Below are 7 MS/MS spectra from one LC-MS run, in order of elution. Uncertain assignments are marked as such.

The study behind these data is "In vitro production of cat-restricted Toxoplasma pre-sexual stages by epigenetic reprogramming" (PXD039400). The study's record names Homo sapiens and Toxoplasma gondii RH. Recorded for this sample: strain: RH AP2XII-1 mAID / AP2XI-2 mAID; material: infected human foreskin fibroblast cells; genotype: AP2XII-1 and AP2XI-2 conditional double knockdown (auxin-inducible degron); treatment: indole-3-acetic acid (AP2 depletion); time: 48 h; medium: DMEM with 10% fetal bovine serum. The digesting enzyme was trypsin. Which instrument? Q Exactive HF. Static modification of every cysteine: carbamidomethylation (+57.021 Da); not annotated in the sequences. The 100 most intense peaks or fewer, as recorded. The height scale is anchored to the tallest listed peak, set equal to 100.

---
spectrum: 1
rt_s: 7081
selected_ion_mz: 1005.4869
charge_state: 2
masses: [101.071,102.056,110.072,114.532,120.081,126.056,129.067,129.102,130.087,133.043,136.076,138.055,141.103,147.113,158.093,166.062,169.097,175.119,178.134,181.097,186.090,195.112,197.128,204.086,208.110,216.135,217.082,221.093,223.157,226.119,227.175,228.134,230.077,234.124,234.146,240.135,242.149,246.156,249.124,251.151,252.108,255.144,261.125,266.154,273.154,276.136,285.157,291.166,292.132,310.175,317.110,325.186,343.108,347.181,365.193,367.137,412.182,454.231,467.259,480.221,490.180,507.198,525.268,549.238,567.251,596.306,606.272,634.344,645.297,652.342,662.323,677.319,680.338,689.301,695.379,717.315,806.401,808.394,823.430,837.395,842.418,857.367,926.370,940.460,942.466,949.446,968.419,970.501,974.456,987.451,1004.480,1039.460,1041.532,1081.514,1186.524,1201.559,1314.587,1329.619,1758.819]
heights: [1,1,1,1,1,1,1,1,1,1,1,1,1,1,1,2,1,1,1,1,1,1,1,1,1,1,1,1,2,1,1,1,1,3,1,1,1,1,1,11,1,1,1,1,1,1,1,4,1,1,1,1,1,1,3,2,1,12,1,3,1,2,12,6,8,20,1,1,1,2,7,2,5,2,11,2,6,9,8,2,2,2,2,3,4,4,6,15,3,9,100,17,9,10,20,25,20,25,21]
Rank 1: LHNDSIQCAFQVAAYGSK at M+1
How sure: 99%
Mods: only the fixed ones
Formula: C87H133N25O28S
Theoretical neutral mass: 2007.9473 Da
Protein: SAG-related sequence SRS48Q (TGRH88_038600, A0A7J6JXL6)
Position in protein: 173-190
Residues whose order the peaks leave open: L1-H2
Peak assignments:
- 147.113: y1
- 234.146: y2
- 291.166: y3
- 454.231: y4
- 525.268: y5
- 596.306: y6
- 695.379: y7
- 823.430: y8
- 970.501: y9
- 1041.532: y10
- 1201.559: y11
- 1329.619: y12
- 1758.819: y16
- 251.151: b2
- 365.193: b3
- 480.221: b4
- 567.251: b5
- 680.338: b6
- 808.394: b7
- 968.419: b8
- 1039.460: b9
- 1186.524: b10
- 1314.587: b11
- 129.102: y1-H2O
- 130.087: y1-NH3
- 216.135: y2-H2O
- 273.154: y3-H2O
- 806.401: y8-NH3
- 347.181: b3-H2O
- 549.238: b5-H2O
- 662.323: b6-H2O
- 223.157: a2
- 652.342: a6
- 221.093: internal YG
- 228.134: internal QV
- 230.077: internal ND
- 242.149: internal IQ
- 252.108: internal HN
- 276.136: internal FQ
- 292.132: internal AYG
- 317.110: internal NDS
- 367.137: internal HND
- 101.071: Imm-Q
- 110.072: Imm-H
- 120.081: Imm-F
- 133.043: Imm-C(cam)
- 136.076: Imm-Y

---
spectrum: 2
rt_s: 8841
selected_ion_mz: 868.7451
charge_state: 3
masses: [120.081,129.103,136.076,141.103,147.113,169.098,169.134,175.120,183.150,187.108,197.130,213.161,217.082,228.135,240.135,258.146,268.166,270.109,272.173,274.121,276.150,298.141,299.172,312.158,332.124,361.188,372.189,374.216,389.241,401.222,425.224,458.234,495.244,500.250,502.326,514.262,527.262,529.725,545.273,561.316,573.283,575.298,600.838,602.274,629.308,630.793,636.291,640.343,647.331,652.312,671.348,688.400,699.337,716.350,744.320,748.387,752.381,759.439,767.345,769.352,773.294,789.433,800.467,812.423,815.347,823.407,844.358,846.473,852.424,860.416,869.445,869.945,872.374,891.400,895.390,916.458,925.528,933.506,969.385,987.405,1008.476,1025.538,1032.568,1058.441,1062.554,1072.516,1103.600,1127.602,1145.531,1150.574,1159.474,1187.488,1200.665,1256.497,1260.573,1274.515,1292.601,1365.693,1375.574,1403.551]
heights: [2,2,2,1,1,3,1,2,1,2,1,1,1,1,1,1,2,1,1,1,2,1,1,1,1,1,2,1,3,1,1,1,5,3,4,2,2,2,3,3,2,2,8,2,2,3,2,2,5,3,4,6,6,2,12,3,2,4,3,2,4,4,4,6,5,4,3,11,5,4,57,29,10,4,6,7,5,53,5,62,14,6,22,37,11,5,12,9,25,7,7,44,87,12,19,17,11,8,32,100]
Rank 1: DVEREDAGDAESEPAVSSAWLLEK at M+1
How sure: 99%
Mods: none
Formula: C110H171N29O44
Theoretical neutral mass: 2602.2035 Da
Protein: Poly(A) binding protein, putative (BN1205_085330, V4ZJH2)
Position in protein: 507-530
Residues whose order the peaks leave open: D1-R4, E5-D6, L22-E23
Peak assignments:
- 147.113: y1
- 389.241: y3
- 502.326: y4
- 688.400: y5
- 759.439: y6
- 846.473: y7
- 933.506: y8
- 1032.568: y9
- 1103.600: y10
- 1200.665: y11
- 600.838: y11(2+)
- 500.250: b4
- 744.320: b6
- 815.347: b7
- 872.374: b8
- 987.405: b9
- 1058.441: b10
- 529.725: b10(2+)
- 1187.488: b11
- 1274.515: b12
- 1403.551: b13
- 129.103: y1-H2O
- 258.146: y2-H2O
- 969.385: b9-H2O
- 1256.497: b12-H2O
- 187.108: a2
- 141.103: internal PA-CO
- 169.098: internal PA
- 217.082: internal ES
- 268.166: internal PAV
- 298.141: internal EPA
- 514.262: internal VERE

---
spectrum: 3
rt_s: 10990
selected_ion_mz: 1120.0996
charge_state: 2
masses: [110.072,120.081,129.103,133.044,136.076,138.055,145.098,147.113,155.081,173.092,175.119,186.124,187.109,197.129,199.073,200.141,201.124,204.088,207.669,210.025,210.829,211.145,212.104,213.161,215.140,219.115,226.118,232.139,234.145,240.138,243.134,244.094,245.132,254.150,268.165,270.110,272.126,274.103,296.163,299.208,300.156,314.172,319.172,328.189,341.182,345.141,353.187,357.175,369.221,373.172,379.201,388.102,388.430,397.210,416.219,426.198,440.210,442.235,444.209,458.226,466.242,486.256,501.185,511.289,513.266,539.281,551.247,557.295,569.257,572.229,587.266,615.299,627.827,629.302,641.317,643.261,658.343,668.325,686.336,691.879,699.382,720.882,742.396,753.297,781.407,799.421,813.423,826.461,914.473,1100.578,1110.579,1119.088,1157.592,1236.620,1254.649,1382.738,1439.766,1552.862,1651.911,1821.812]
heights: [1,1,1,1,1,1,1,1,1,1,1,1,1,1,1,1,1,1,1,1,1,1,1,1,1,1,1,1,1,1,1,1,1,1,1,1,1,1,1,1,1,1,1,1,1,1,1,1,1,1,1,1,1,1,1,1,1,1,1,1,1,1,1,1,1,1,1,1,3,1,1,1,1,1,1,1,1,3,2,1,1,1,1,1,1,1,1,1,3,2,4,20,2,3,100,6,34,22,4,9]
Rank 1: ELATGDVLGKPGSVTALYFSGR at M+1
How sure: 90%
Mods: none
Formula: C100H160N26O32
Theoretical neutral mass: 2237.1692 Da
Residues whose order the peaks leave open: E1-L2, T4-D6, S13-V14
Peak assignments:
- 175.119: y1
- 232.139: y2
- 319.172: y3
- 466.242: y4
- 629.302: y5
- 742.396: y6
- 813.423: y7
- 914.473: y8
- 1100.578: y10
- 1157.592: y11
- 1254.649: y12
- 627.827: y12(2+)
- 1382.738: y13
- 691.879: y13(2+)
- 1439.766: y14
- 1552.862: y15
- 1651.911: y16
- 826.461: y16(2+)
- 243.134: b2
- 314.172: b3
- 587.266: b6
- 686.336: b7
- 799.421: b8
- 1236.620: y12-H2O
- 296.163: b3-H2O
- 397.210: b4-H2O
- 569.257: b6-H2O
- 668.325: b7-H2O
- 781.407: b8-H2O
- 215.140: a2
- 658.343: a7
- 1110.579: parent-H2O(2+)
- 145.098: internal AT-CO
- 155.081: internal PG
- 173.092: internal AT
- 186.124: internal GK
- 187.109: internal SV
- 201.124: internal VT
- 213.161: internal VL
- 272.126: internal GDV
- 274.103: internal TGD
- 299.208: internal LGK
- 328.189: internal DVL
- 341.182: internal PGSV
- 345.141: internal ATGD
- 373.172: internal TGDV
- 513.266: internal PGSVTA
- 120.081: Imm-F
- 136.076: Imm-Y

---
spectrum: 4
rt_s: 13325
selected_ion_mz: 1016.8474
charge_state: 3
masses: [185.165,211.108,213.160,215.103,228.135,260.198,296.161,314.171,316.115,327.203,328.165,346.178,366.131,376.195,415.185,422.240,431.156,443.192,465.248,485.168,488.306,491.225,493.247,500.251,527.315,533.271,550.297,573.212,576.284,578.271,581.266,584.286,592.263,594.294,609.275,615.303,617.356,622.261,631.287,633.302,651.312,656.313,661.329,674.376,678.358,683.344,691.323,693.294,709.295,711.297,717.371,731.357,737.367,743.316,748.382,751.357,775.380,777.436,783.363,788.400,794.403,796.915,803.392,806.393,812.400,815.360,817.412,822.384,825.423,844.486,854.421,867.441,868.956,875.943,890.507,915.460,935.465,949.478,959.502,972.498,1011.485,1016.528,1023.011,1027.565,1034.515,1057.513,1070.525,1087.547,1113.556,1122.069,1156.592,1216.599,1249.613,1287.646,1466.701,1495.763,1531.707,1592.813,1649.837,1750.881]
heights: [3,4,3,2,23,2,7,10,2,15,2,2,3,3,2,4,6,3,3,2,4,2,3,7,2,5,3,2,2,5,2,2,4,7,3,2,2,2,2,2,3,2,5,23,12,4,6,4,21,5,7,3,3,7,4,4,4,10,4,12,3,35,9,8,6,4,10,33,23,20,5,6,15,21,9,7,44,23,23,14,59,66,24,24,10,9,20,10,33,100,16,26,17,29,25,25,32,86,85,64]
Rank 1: VQVLSYDPTFFTGPPNQEHLVQQFQK at M+1
How sure: 99%
Mods: none
Formula: C141H207N35O41
Theoretical neutral mass: 3046.5189 Da
Protein: Diphthamide biosynthesis protein (BN1205_070480, B9QLS6)
Position in protein: 900-925
Residues whose order the peaks leave open: V1-Q2, L4-S5, Y6-D7, P8-T9, N16-Q17, F24-K26
Peak assignments:
- 422.240: y3
- 550.297: y4
- 678.358: y5
- 777.436: y6
- 890.507: y7
- 1027.565: y8
- 1156.592: y9
- 1495.763: y12
- 748.382: y12(2+)
- 1592.813: y13
- 796.915: y13(2+)
- 825.423: y14(2+)
- 1750.881: y15
- 875.943: y15(2+)
- 949.478: y16(2+)
- 1023.011: y17(2+)
- 1122.069: y19(2+)
- 228.135: b2
- 327.203: b3
- 527.315: b5
- 1649.837: b15
- 1249.613: b22(2+)
- 533.271: y4-NH3
- 661.329: y5-NH3
- 788.400: y13-NH3(2+)
- 867.441: y15-NH3(2+)
- 1113.556: y19-NH3(2+)
- 211.108: b2-NH3
- 1070.525: b19-H2O(2+)
- 185.165: internal VL-CO
- 213.160: internal VL
- 328.165: internal PTF-H2O
- 346.178: internal PTF
- 366.131: internal SYD
- 493.247: internal PTFF
- 594.294: internal PTFFT
- 651.312: internal PTFFTG

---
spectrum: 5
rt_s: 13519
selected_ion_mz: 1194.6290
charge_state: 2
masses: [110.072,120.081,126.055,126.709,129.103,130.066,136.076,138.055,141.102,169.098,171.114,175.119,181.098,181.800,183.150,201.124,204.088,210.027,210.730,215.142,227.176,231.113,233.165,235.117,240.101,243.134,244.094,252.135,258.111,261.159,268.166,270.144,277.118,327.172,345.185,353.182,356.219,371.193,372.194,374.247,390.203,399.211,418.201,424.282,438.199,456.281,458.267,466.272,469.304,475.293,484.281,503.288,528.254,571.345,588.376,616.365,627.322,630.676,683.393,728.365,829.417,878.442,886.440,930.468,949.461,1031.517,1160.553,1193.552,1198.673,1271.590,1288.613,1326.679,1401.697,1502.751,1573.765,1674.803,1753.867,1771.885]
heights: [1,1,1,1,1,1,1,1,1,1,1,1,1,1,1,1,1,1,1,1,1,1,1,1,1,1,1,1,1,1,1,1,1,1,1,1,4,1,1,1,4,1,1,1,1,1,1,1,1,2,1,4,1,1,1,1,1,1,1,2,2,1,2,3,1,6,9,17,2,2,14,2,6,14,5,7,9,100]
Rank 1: ILEFLPTATLQETTTTVESHR at M+1
How sure: 99%
Mods: none
Formula: C105H171N27O36
Theoretical neutral mass: 2386.2380 Da
Protein: SAG-related sequence protein SRS22I (TGRH88_031960, A0A7J6K9E7)
Position in protein: 85-105
Residues whose order the peaks leave open: P6-T7, S19-H20
Peak assignments:
- 175.119: y1
- 399.211: y3
- 528.254: y4
- 627.322: y5
- 728.365: y6
- 829.417: y7
- 930.468: y8
- 1031.517: y9
- 1160.553: y10
- 1288.613: y11
- 1401.697: y12
- 1502.751: y13
- 1573.765: y14
- 1771.885: y16
- 886.440: y16(2+)
- 227.176: b2
- 356.219: b3
- 503.288: b4
- 616.365: b5
- 1271.590: y11-NH3
- 1753.867: y16-H2O
- 475.293: a4
- 588.376: a5
- 201.124: internal TV
- 233.165: internal FL-CO
- 243.134: internal LE
- 252.135: internal PTA-H2O
- 258.111: internal QE
- 261.159: internal FL
- 270.144: internal PTA
- 277.118: internal EF
- 353.182: internal LQE-H2O
- 371.193: internal LQE
- 372.194: internal LEF-H2O
- 390.203: internal LEF
- 110.072: Imm-H
- 120.081: Imm-F

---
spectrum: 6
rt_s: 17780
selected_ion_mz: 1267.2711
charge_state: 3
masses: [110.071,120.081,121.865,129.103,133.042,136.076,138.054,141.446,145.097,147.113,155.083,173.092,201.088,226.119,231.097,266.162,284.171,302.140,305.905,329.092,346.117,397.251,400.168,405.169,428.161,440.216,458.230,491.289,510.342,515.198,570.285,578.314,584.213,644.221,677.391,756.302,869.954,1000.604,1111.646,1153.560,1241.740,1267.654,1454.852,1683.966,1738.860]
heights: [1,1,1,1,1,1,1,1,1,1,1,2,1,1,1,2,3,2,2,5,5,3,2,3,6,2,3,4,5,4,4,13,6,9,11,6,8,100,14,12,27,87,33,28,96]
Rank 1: TAEEDDLLQN(deam)LTEVESLCPNCEENGTTLLLLHK
How sure: 35%
Alternatives: TAEEDDLLQNLTEVESLCPNCEENGTTLLLLHK at M+1, probability 15%; TAEEDDLLQ(deam)NLTEVESLCPNCEENGTTLLLLHK, probability 10%; something else, probability 40%
Peak assignments under the best match:
- 147.113: y1
- 284.171: y2
- 397.251: y3
- 510.342: y4
- 1738.860: y15
- 869.954: y15(2+)
- 173.092: b2
- 302.140: b3
- 129.103: y1-H2O
- 266.162: y2-H2O
- 155.083: b2-H2O
- 756.302: b7-H2O
- 145.097: a2
- 110.071: Imm-H
- 133.042: Imm-C(cam)

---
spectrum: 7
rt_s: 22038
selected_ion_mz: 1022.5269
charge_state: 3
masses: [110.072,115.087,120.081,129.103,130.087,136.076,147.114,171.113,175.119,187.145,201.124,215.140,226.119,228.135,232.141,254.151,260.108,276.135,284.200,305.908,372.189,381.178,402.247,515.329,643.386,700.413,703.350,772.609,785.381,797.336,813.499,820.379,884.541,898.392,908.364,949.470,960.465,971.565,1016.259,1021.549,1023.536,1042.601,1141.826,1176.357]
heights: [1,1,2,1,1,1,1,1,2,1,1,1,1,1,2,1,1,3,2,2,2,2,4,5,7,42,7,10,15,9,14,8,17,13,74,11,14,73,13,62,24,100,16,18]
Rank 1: GAFLENAVGDVSSSSTVSEAIASAIGQIGLGR at M+2
How sure: 85%
Alternatives: something else, probability 15%
Mods: none
Formula: C130H215N37O48
Theoretical neutral mass: 3062.5520 Da
Protein: Putative transmembrane protein (BN1205_095310, A0A125YFV8)
Position in protein: 329-360
Residues whose order the peaks leave open: G1-F3, L4-A7, V8-I21, G29-L30
Peak assignments:
- 175.119: y1
- 232.141: y2
- 402.247: y4
- 515.329: y5
- 643.386: y6
- 700.413: y7
- 813.499: y8
- 884.541: y9
- 971.565: y10
- 1042.601: y11
- 276.135: b3
- 703.350: b7
- 785.381: b8-NH3
- 171.113: internal AV
- 201.124: internal TV
- 228.135: internal AVG
- 284.200: internal IGL
- 120.081: Imm-F